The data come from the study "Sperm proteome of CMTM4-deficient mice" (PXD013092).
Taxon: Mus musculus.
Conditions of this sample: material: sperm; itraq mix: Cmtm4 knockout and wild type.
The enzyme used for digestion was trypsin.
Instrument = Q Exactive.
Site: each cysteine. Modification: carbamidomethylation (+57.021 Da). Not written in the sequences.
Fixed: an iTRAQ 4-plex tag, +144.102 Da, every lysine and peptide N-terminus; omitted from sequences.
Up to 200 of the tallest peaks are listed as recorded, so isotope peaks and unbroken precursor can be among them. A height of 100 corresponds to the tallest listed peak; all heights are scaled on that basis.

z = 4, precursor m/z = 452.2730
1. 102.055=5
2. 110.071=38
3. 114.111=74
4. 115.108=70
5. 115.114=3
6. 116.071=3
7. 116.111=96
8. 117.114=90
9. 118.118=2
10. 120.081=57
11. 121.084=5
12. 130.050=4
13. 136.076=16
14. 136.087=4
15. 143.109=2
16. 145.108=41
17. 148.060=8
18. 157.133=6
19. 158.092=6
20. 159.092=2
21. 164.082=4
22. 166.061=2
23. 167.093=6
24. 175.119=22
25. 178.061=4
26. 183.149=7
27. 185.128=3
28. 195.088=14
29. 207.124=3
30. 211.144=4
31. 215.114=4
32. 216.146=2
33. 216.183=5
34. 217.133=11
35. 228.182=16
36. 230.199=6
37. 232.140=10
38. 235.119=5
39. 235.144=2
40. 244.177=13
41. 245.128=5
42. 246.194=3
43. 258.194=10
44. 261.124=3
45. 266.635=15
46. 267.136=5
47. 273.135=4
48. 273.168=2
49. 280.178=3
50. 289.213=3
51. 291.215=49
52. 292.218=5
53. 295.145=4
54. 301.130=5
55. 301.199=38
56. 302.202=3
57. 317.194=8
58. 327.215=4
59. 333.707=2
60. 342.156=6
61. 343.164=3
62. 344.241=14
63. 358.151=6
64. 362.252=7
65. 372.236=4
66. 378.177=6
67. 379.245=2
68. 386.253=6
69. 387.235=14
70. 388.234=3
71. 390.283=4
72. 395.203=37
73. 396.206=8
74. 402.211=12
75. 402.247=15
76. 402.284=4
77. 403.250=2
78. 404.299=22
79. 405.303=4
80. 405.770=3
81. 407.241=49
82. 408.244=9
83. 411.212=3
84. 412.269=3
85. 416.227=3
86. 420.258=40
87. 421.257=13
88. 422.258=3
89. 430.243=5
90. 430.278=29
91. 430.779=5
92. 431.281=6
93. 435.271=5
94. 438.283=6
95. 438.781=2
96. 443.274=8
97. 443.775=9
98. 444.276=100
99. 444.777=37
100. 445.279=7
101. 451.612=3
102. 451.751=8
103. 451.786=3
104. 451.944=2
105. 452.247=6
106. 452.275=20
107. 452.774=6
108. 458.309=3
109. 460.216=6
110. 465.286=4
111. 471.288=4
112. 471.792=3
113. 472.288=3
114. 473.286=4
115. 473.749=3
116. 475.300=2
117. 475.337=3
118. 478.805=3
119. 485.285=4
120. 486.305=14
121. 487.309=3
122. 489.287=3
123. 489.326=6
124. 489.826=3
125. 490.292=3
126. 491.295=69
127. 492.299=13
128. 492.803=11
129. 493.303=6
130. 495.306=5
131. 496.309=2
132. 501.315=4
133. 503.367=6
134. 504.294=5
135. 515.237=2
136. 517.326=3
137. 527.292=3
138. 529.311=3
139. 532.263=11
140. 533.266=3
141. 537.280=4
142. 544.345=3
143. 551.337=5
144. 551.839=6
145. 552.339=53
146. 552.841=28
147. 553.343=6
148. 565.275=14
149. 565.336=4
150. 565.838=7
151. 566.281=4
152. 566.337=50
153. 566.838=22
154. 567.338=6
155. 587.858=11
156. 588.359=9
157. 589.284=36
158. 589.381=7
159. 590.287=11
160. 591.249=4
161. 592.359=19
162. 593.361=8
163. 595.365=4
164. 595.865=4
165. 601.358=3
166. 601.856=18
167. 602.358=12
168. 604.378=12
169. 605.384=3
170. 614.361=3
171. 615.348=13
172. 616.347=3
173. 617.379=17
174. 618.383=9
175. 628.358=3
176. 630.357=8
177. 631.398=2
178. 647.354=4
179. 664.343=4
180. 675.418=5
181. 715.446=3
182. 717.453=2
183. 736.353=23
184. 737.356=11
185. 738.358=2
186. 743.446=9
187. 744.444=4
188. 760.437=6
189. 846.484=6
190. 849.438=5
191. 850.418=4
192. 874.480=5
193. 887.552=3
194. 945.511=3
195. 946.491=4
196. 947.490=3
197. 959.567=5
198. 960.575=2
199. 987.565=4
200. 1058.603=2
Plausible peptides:
- IEVEKPFAIAKE, near certain
Mods: only the fixed ones
Chemical formula: C76[13C]9H140N17[15N]3O22
Calculated mass: 1805.0664 Da
Error: -1.9 ppm
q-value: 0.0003
Taxon: Mus musculus
Labelled peaks: 444.276 (b5++), 116.111 (reporter ion), 117.114 (reporter ion), 114.111 (reporter ion), 115.108 (reporter ion), 491.295 (y3+), 120.081 (immonium F), 566.337 (b7++), 145.108 (intact tag), 420.258 (y2+), 444.777 (b5++ iso1), 566.838 (b7++ iso1), 452.275 (p++++), 601.856 (b8++), 402.247 (y2-H2O+), 486.305 (b3+), 387.235 (b2+), 492.299 (y3+ iso1), 421.257 (y2+ iso1), 615.348 (b4+), 602.358 (b8++ iso1), 604.378 (y4+), 587.858 (y8-NH3++), 258.194 (b1+), 588.359 (KPFA internal), 630.357 (EVEK internal), 148.060 (y1+), 445.279 (b5++ iso2), 567.338 (b7++ iso2), 230.199 (a1+), 493.303 (y3+ iso2), 435.271 (b5-H2O++), 121.084 (immonium F iso1), 102.055 (immonium E), 675.418 (y5+), 130.050 (y1-H2O+), 501.315 (VEK internal), 473.286 (y3-H2O+), 487.309 (b3+ iso1), 605.384 (y4+ iso1), 422.258 (y2+ iso2), 616.347 (b4+ iso1), 115.114 (reporter ion), 517.326 (KPF internal), 887.552 (b5+), 458.309 (a3+), 118.118 (reporter ion iso1), 403.250 (y2-H2O+ iso1)